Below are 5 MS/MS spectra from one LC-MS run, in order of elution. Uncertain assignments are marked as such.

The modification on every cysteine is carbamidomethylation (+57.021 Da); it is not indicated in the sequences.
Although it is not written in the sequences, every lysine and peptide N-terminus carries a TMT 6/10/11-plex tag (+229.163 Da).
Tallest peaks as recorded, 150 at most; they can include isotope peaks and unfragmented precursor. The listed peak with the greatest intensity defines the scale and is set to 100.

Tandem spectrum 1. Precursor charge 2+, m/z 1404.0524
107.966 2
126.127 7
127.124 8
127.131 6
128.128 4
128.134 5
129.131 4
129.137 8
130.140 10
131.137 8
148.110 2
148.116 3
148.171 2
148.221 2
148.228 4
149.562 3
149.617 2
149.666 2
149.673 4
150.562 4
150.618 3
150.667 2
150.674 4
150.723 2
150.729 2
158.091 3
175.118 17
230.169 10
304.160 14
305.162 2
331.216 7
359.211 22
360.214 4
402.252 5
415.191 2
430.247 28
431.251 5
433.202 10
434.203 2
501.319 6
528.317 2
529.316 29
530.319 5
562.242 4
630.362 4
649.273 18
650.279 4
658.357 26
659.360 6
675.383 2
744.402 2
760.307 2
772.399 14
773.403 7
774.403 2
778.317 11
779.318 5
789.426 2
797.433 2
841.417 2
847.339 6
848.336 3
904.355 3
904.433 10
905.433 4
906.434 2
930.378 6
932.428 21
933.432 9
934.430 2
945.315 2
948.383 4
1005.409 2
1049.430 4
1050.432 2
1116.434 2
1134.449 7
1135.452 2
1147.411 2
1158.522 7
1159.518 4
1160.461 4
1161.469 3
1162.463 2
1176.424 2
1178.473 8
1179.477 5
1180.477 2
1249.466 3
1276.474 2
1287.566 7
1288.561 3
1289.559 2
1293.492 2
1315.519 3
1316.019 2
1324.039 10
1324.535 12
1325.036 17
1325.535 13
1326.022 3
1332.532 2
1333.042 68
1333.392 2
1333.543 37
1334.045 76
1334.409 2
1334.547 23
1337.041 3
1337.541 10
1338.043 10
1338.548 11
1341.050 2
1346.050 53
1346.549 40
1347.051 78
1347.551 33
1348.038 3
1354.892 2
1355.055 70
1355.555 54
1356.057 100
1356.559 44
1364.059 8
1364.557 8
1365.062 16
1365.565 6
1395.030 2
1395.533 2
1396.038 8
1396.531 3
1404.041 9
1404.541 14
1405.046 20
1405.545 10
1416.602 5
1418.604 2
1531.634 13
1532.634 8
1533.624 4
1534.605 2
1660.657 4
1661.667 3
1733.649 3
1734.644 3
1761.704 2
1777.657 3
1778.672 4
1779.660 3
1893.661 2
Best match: EAVENCPEEEDETTS(+79.97)ESEEER [firm, 99%]
Theoretical neutral mass: 2806.0851 Da | Precursor error: +1.8 ppm | Order not shown by the fragments: P7-E8
Annotated peaks: y1 (175.118), y2 (304.160), y3 (433.202), y4 (562.242), y5 (649.273), y6 (778.317), y7 (945.315), y9 (1147.411), b1 (359.211), b2 (430.247), b3 (529.316), b4 (658.357), b5 (772.399), b6 (932.428), b8 (1158.522), b9 (1287.566), b10 (1416.602), b11 (1531.634), y1-17 (158.091), y3-18 (415.191), y6-18 (760.307), y7-98 (847.339), y8-98 (948.383), y9-98 (1049.430), y10-98 (1178.473), y11-98 (1293.492), a1 (331.216), a2 (402.252), a3 (501.319), a4 (630.362), a5 (744.402), a6 (904.433), parent-98^2+ (1355.055), parent-18^2+ (1395.030), parent^2+ (1404.041), whole tag (230.169), tag reporter (126.127), tag reporter (127.124), tag reporter (127.131), tag reporter (128.128), tag reporter (128.134), tag reporter (129.131), tag reporter (129.137), tag reporter (130.140), tag reporter (131.137), y2 isotope (305.162), b1 isotope (360.214), b2 isotope (431.251), y3 isotope (434.203), b3 isotope (530.319), y5 isotope (650.279), b4 isotope (659.360), b5 isotope (773.403), b5 2nd isotope (774.403), y6 isotope (779.318), y7-98 isotope (848.336), a6 isotope (905.433), a6 2nd isotope (906.434), b6 isotope (933.432), b6 2nd isotope (934.430), y9-98 isotope (1050.432), b8 isotope (1159.518), y10-98 isotope (1179.477), y10-98 2nd isotope (1180.477), b9 isotope (1288.561), b9 2nd isotope (1289.559), parent-98^2+ isotope (1355.555), parent-98^2+ 2nd isotope (1356.057), parent-98^2+ 3rd isotope (1356.559), parent-18^2+ isotope (1395.533), parent^2+ isotope (1404.541), parent^2+ 2nd isotope (1405.046), parent^2+ 3rd isotope (1405.545), b11 isotope (1532.634)

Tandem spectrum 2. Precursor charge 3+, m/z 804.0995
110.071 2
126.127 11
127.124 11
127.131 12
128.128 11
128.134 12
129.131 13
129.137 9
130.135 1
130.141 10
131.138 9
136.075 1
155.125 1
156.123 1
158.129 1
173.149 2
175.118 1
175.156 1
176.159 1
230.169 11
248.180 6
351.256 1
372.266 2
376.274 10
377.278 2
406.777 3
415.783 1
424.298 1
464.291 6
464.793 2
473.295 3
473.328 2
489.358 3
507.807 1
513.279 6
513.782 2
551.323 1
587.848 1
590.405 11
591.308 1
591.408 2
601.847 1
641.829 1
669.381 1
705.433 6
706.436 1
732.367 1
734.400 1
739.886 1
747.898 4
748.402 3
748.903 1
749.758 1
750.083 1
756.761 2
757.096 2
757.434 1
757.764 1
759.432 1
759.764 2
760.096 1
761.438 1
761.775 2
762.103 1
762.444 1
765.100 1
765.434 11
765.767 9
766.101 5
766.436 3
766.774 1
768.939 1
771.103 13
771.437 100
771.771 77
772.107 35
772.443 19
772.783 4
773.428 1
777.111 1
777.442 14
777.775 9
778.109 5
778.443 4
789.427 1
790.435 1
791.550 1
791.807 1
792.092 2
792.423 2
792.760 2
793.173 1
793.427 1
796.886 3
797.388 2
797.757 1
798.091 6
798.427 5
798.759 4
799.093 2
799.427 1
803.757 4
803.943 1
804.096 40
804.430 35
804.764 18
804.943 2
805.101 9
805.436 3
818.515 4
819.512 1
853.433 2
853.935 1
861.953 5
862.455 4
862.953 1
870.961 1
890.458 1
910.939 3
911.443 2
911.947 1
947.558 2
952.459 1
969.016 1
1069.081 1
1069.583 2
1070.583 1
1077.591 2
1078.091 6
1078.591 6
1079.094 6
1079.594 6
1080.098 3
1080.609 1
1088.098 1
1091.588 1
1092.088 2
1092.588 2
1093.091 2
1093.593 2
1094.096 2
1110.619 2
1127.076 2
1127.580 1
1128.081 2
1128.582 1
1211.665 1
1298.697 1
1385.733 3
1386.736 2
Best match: KRS(+79.97)DSSTYEIDTIK [firm, 98%]
Theoretical neutral mass: 2409.2761 Da | Precursor error: +0.2 ppm | Order not shown by the fragments: K1-R2, S3-D4
Annotated peaks: y1 (376.274), y2 (489.358), y3 (590.405), y4 (705.433), y5 (818.515), y6 (947.558), y7 (1110.619), y8 (1211.665), y9 (1298.697), y10 (1385.733), b2^2+ (372.266), b4^2+ (513.279), b8^2+ (732.367), b9^2+ (796.886), b10^2+ (853.433), b11^2+ (910.939), b3-98^2+ (406.777), b4-98^2+ (464.291), b5-98^2+ (507.807), b6-98^2+ (551.323), b6-18^2+ (591.308), b7-98^2+ (601.847), b7-18^2+ (641.829), b9-98^2+ (747.898), b11-98^2+ (861.953), b12-18^2+ (952.459), b13-98^2+ (969.016), parent-98^3+ (771.437), parent-18^3+ (798.091), parent^3+ (804.096), immonium Y (136.075), whole tag (230.169), tag reporter (126.127), tag reporter (127.124), tag reporter (127.131), tag reporter (128.128), tag reporter (128.134), tag reporter (129.131), tag reporter (129.137), tag reporter (130.135), tag reporter (130.141), tag reporter (131.138), y1 isotope (377.278), b4-98^2+ isotope (464.793), b4^2+ isotope (513.782), y3 isotope (591.408), y4 isotope (706.436), b9-98^2+ isotope (748.402), b9-98^2+ 2nd isotope (748.903), parent-98^3+ isotope (771.771), parent-98^3+ 2nd isotope (772.107), parent-98^3+ 3rd isotope (772.443), b9^2+ isotope (797.388), parent-18^3+ isotope (798.427), parent-18^3+ 2nd isotope (798.759), parent-18^3+ 3rd isotope (799.093), parent^3+ isotope (804.430), parent^3+ 2nd isotope (804.764), parent^3+ 3rd isotope (805.101), y5 isotope (819.512), b10^2+ isotope (853.935), b11-98^2+ isotope (862.455), b11-98^2+ 2nd isotope (862.953), b11^2+ isotope (911.443), b11^2+ 2nd isotope (911.947), y10 isotope (1386.736)

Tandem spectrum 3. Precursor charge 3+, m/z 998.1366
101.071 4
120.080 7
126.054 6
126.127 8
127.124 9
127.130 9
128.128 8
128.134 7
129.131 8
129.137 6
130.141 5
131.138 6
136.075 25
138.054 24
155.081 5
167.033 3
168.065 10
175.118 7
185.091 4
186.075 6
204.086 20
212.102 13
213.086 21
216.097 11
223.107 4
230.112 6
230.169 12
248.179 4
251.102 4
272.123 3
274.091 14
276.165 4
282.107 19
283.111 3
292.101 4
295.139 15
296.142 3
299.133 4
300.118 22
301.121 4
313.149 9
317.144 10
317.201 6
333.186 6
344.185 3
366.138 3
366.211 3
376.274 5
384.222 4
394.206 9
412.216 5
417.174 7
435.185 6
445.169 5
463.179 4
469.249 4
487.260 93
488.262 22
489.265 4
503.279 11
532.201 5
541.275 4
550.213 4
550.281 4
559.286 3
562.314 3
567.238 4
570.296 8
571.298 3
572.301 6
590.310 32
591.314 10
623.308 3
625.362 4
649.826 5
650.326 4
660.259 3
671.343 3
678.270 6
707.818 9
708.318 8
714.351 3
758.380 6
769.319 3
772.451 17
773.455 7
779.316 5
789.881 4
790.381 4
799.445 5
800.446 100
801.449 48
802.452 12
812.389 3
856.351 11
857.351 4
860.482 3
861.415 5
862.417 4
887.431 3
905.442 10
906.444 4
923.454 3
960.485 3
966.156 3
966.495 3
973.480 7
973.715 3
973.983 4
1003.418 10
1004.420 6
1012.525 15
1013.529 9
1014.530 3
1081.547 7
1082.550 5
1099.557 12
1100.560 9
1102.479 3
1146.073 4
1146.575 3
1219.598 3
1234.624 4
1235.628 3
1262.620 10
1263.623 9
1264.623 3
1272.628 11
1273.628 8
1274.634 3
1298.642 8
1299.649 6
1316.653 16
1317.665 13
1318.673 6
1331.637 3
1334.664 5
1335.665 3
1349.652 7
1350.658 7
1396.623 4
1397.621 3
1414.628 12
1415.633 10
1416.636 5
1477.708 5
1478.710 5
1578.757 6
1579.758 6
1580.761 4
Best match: SWSPLPDSYSQTPGGTVFSTT(+79.97)PGGTR [firm, 98%]
Theoretical neutral mass: 2991.3854 Da | Precursor error: +0.8 ppm | Order not shown by the fragments: P4-L5, P6-D7, P13-T16, T20-T21, P22-G23
Annotated peaks: y1 (175.118), y2 (276.165), y3 (333.186), y5 (487.260), y7 (769.319), y8 (856.351), y9 (1003.418), y10 (1102.479), y14 (1414.628), y14^2+ (707.818), b1 (317.201), b2 (503.279), b3 (590.310), b5 (800.446), b7 (1012.525), b8 (1099.557), b9 (1262.620), b10 (1349.652), b11 (1477.708), b12 (1578.757), y5-18 (469.249), y6-98 (570.296), y7-98 (671.343), y8-98 (758.380), y9-98 (905.442), y13-98 (1219.598), y14-98 (1316.653), y14-18 (1396.623), b3-18 (572.301), b8-18 (1081.547), b10-18 (1331.637), a3 (562.314), a5 (772.451), a9 (1234.624), int(PG) (155.081), int(SP) (185.091), int(PGG) (212.102), int(PD) (213.086), int(SQ) (216.097), int(SY-28) (223.107), int(QT) (230.112), int(SY) (251.102), int(PDS-18) (282.107), int(SQT-18) (299.133), int(PDS) (300.118), int(TPGG) (313.149), int(SQT) (317.144), int(PGGTV) (412.216), int(PDSY) (463.179), int(PDSYS) (550.213), int(PGGTVF) (559.286), int(PDSYSQ) (678.270), immonium Q (101.071), immonium F (120.080), immonium Y (136.075), whole tag (230.169), tag reporter (126.127), tag reporter (127.124), tag reporter (127.130), tag reporter (128.128), tag reporter (128.134), tag reporter (129.131), tag reporter (129.137), tag reporter (130.141), tag reporter (131.138), int(PDS-18) isotope (283.111), int(PDS) isotope (301.121), y5 isotope (488.262), y5 2nd isotope (489.265), y6-98 isotope (571.298), b3 isotope (591.314), y14^2+ isotope (708.318), a5 isotope (773.455), b5 isotope (801.449), b5 2nd isotope (802.452), y8 isotope (857.351), y9-98 isotope (906.444), y9 isotope (1004.420), b7 isotope (1013.529), b7 2nd isotope (1014.530), b8-18 isotope (1082.550), b8 isotope (1100.560), a9 isotope (1235.628), b9 isotope (1263.623), b9 2nd isotope (1264.623), y14-98 isotope (1317.665), y14-98 2nd isotope (1318.673), b10 isotope (1350.658), y14-18 isotope (1397.621), y14 isotope (1415.633), y14 2nd isotope (1416.636), b11 isotope (1478.710), b12 isotope (1579.758), b12 2nd isotope (1580.761)

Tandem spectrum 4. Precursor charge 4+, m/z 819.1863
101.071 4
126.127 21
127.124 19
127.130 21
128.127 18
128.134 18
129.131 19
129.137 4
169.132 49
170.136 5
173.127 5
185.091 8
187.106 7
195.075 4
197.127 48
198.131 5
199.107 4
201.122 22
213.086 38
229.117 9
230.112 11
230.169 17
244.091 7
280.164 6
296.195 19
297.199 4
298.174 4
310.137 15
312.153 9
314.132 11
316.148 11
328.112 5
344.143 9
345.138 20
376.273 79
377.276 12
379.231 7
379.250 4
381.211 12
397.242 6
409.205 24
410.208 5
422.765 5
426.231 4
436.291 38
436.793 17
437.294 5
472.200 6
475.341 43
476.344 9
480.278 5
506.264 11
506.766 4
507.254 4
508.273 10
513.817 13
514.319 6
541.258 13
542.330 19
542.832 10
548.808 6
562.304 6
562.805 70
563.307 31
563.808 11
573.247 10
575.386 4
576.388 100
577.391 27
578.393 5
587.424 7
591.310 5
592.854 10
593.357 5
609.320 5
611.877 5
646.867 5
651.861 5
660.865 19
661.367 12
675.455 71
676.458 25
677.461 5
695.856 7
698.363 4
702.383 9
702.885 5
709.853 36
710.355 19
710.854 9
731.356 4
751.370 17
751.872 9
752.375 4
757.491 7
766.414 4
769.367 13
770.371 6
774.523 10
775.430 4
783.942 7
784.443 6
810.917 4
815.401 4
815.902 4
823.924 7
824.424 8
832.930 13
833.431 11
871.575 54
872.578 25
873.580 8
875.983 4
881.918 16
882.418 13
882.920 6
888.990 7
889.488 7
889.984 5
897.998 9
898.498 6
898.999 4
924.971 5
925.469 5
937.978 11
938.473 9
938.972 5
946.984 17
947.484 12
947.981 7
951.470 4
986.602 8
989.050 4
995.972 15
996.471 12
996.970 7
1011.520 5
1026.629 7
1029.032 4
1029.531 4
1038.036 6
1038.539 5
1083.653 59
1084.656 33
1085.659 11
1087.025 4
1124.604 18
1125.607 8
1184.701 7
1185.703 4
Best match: KTS(+79.97)SS(+79.97)LPVTQDLDVTPDPVVTVK [tentative, 55%] / KT(+79.97)SSS(+79.97)LPVTQDLDVTPDPVVTVK [speculative, 25%] / KTSS(+79.97)S(+79.97)LPVTQDLDVTPDPVVTVK [speculative, 10%]
The fragments leave the site open.
Annotated peaks (top candidate): y1 (376.273), y2 (475.341), y3 (576.388), y4 (675.455), y5 (774.523), y6 (871.575), y6^2+ (436.291), y7 (986.602), y8 (1083.653), y8^2+ (542.330), y9 (1184.701), y9^2+ (592.854), b1 (587.424), b8^2+ (709.853), b11^2+ (881.918), b13^2+ (995.972), b3-98 (757.491), b3-98^2+ (379.250), b4-98^2+ (422.765), b5-98 (1011.520), b5-98^2+ (506.264), b6-98 (1124.604), b6-98^2+ (562.805), b8-98^2+ (660.865), b9-18^2+ (751.370), b10-18^2+ (815.401), b11-98^2+ (832.930), b13-98^2+ (946.984), b15-18^2+ (1087.025), int(PV-28) (169.132), int(VT-28) (173.127), int(PD-28) (185.091), int(PV) (197.127), int(TP) (199.107), int(VT) (201.122), int(PD) (213.086), int(DL) (229.117), int(TQ) (230.112), int(QD) (244.091), int(PVT-18) (280.164), int(PVV) (296.195), int(PVT) (298.174), int(PDP) (310.137), int(DPV) (312.153), int(TPD) (314.132), int(DVT) (316.148), int(DLD) (344.143), int(TQD) (345.138), int(PVVT) (397.242), int(PDPV) (409.205), int(PVTQ) (426.231), int(QDLD) (472.200), int(PDPVV) (508.273), int(PVTQD) (541.258), int(PDPVVT) (609.320), immonium Q (101.071), whole tag (230.169), tag reporter (126.127), tag reporter (127.124), tag reporter (127.130), tag reporter (128.127), tag reporter (128.134), tag reporter (129.131), tag reporter (129.137), int(PV-28) isotope (170.136), int(PV) isotope (198.131), int(PVV) isotope (297.199), y1 isotope (377.276), int(PDPV) isotope (410.208), y6^2+ isotope (436.793), y6^2+ 2nd isotope (437.294), y2 isotope (476.344), b5-98^2+ isotope (506.766), y8^2+ isotope (542.832), b6-98^2+ isotope (563.307), b6-98^2+ 2nd isotope (563.808), y3 isotope (577.391), y3 2nd isotope (578.393), y9^2+ isotope (593.357), b8-98^2+ isotope (661.367), y4 isotope (676.458), y4 2nd isotope (677.461), b8^2+ isotope (710.355), b8^2+ 2nd isotope (710.854), b9-18^2+ isotope (751.872), b9-18^2+ 2nd isotope (752.375), b10-18^2+ isotope (815.902), b11-98^2+ isotope (833.431), y6 isotope (872.578), y6 2nd isotope (873.580), b11^2+ isotope (882.418), b11^2+ 2nd isotope (882.920), b13-98^2+ isotope (947.484), b13-98^2+ 2nd isotope (947.981), b13^2+ isotope (996.471), b13^2+ 2nd isotope (996.970), y8 isotope (1084.656), y8 2nd isotope (1085.659), b6-98 isotope (1125.607), y9 isotope (1185.703)

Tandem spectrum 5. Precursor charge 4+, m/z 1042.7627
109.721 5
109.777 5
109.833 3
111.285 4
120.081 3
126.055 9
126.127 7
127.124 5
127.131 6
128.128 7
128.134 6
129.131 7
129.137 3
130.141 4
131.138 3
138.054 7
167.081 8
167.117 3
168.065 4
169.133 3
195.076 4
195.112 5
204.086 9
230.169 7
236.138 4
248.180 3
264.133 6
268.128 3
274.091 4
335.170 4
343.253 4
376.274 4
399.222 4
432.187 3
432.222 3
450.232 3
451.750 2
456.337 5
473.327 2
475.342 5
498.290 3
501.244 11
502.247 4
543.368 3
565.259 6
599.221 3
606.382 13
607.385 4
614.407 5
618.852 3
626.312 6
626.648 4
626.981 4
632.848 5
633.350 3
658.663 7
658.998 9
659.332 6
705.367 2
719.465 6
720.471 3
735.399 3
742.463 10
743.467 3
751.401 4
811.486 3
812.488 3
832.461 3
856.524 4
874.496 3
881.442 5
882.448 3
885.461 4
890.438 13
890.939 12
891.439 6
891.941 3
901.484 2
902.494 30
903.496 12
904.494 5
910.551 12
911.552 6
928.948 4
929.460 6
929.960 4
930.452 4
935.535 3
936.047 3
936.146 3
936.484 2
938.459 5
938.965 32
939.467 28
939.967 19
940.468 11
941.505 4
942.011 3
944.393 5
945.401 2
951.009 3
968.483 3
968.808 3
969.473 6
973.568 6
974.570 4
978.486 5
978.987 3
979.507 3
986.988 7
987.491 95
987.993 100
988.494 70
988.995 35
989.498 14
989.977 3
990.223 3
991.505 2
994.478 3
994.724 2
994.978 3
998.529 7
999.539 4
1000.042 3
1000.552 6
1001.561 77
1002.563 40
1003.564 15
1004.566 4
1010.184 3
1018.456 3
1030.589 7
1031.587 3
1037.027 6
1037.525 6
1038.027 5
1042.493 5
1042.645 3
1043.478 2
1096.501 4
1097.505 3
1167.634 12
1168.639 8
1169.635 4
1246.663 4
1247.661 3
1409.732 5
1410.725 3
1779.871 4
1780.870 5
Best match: LLSAQCVPS(+79.97)PPAS(+79.97)PTSLVPPPSADYTDSSHIMKV [fair, 75%] / LLSAQCVPS(+79.97)PPASPTS(+79.97)LVPPPSADYTDSSHIMKV [speculative, 15%] / LLSAQCVPS(+79.97)PPASPT(+79.97)SLVPPPSADYTDSSHIMKV [speculative, 5%]
The fragments leave the site open.
Annotated peaks (top candidate): y2 (475.342), y3 (606.382), y4 (719.465), y5 (856.524), y7 (1030.589), y9 (1246.663), y10 (1409.732), y10^2+ (705.367), y14 (1779.871), y14^2+ (890.438), y15^2+ (938.965), y15^3+ (626.312), y16^2+ (987.491), y16^3+ (658.663), y17^2+ (1037.027), b1 (343.253), b2 (456.337), b3 (543.368), b4 (614.407), b5 (742.463), b6 (902.494), b7 (1001.561), y14-18^2+ (881.442), y16-18^2+ (978.486), b6-17 (885.461), b9-98 (1167.634), a6 (874.496), a7 (973.568), int(PP-28) (167.117), int(PP) (195.112), int(PTSL) (399.222), int(PPPSA) (450.232), int(PTSLV) (498.290), int(PPPSAD) (565.259), whole tag (230.169), tag reporter (126.127), tag reporter (127.124), tag reporter (127.131), tag reporter (128.128), tag reporter (128.134), tag reporter (129.131), tag reporter (129.137), tag reporter (130.141), tag reporter (131.138), y3 isotope (607.385), y15^3+ isotope (626.648), y15^3+ 2nd isotope (626.981), y16^3+ isotope (658.998), y16^3+ 2nd isotope (659.332), y4 isotope (720.471), b5 isotope (743.467), y14^2+ isotope (890.939), y14^2+ 2nd isotope (891.439), y14^2+ 3rd isotope (891.941), b6 isotope (903.496), b6 2nd isotope (904.494), y15^2+ isotope (939.467), y15^2+ 2nd isotope (939.967), y15^2+ 3rd isotope (940.468), a7 isotope (974.570), y16-18^2+ isotope (978.987), y16^2+ isotope (987.993), y16^2+ 2nd isotope (988.494), y16^2+ 3rd isotope (988.995), b7 isotope (1002.563), b7 2nd isotope (1003.564), b7 3rd isotope (1004.566), y7 isotope (1031.587), y17^2+ isotope (1037.525), y17^2+ 2nd isotope (1038.027), b9-98 isotope (1168.639), b9-98 2nd isotope (1169.635), y9 isotope (1247.661), y10 isotope (1410.725), y14 isotope (1780.870)

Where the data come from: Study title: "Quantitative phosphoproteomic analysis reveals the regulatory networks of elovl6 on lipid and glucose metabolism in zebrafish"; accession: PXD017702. The biological material was derived from Danio rerio. The study asks how loss of the fatty acid elongase elovl6 rewires lipid and glucose metabolism in zebrafish liver. Livers of wild-type and elovl6 knockout fish (three fish pooled per sample, three samples per genotype) were analysed by transcriptomics, TMT proteomics and TMT phosphoproteomics. These runs are high-pH fractions of one TMT-labelled, phosphopeptide-enriched pool holding both genotypes. Recorded for this sample: material: liver; extract: IMAC phosphopeptide enrichment; tmt mix: wild type and elovl6 knockout livers. The protease here was trypsin. Fragmentation was carried out by HCD, with Q Exactive Plus as the instrument.